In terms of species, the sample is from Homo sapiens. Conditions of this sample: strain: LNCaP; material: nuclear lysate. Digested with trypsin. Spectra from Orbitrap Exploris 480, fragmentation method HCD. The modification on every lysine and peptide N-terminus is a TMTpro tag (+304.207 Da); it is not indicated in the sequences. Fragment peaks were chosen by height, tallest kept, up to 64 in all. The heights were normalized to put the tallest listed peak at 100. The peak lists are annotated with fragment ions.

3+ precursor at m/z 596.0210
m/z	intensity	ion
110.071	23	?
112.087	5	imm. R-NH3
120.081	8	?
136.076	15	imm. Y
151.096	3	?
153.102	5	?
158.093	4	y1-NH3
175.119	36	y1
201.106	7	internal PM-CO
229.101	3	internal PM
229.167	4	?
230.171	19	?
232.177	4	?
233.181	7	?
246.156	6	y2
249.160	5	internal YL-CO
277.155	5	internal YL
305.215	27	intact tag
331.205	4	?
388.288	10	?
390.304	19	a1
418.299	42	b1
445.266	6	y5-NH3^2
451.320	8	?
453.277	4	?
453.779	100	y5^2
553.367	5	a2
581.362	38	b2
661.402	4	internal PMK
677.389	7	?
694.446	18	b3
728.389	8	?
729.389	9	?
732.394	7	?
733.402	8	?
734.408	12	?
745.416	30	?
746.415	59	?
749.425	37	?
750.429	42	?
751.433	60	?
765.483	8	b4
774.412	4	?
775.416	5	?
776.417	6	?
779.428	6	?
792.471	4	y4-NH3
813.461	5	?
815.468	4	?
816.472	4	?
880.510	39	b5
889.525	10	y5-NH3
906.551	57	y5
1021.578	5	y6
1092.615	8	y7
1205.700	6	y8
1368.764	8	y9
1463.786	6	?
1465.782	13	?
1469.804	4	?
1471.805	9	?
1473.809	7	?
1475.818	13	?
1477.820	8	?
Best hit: LYLADPMKAR [high]
Formula: C69[13C]14H138N16[15N]4O20S | Explained intensity: 51% | Cleavages seen: 7 of 9 | Protein: Signal recognition particle 9 kDa protein (SRP9, P49458) | Location: 17-26 | Precursor neutral mass: 1785.041 Da | Order taken from the database: P6-K8